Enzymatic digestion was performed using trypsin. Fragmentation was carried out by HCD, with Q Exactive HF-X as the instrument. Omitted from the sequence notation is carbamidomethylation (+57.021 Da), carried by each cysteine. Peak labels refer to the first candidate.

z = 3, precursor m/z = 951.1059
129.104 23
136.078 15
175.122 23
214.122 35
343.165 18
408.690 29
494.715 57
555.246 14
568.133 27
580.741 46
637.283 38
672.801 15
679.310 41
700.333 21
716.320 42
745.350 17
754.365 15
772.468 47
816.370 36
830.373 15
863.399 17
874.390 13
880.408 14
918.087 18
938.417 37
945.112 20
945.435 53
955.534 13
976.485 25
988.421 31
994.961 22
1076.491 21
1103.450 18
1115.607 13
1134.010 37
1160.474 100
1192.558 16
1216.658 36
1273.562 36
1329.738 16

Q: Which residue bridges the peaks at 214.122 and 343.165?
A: The match is glutamate (E): gap 129.043, residue mass 129.043.

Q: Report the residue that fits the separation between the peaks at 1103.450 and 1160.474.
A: The gap amounts to 57.024; the matching residue is glycine (G) at residue mass 57.021.

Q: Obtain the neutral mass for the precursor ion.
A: Applying (m/z − 1.00728) × 3 yields 2850.296 Da.

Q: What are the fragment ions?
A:
y1+: 175.122
y6+: 679.310
y7+: 816.370
y7++: 408.690
y9+: 988.421
y9++: 494.715
y10+: 1103.450
y11+: 1160.474
y11++: 580.741
y12+: 1273.562
y12++: 637.283
y13++: 672.801
y14++: 716.320
y16++: 830.373
y18++: 938.417
y19++: 994.961
y20++: 1076.491
y21++: 1134.010
y25+++: 918.087
b2+: 214.122
b3+: 343.165
b6+: 700.333
b7+: 863.399
b8+: 976.485
b10+: 1192.558
b13++: 754.365
b13-H2O++: 745.350
p-NH3+++: 945.435
immonium Y: 136.078

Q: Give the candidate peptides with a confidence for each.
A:
  VNENKDYLSELDSAIGDGDHGMNMAR, 99%
Likely also present: ATVDGEITEDVPSSILQK/2 at m/z 951.50, with y7+ 772.468, y10+ 1115.607, y11+ 1216.658, y12+ 1329.738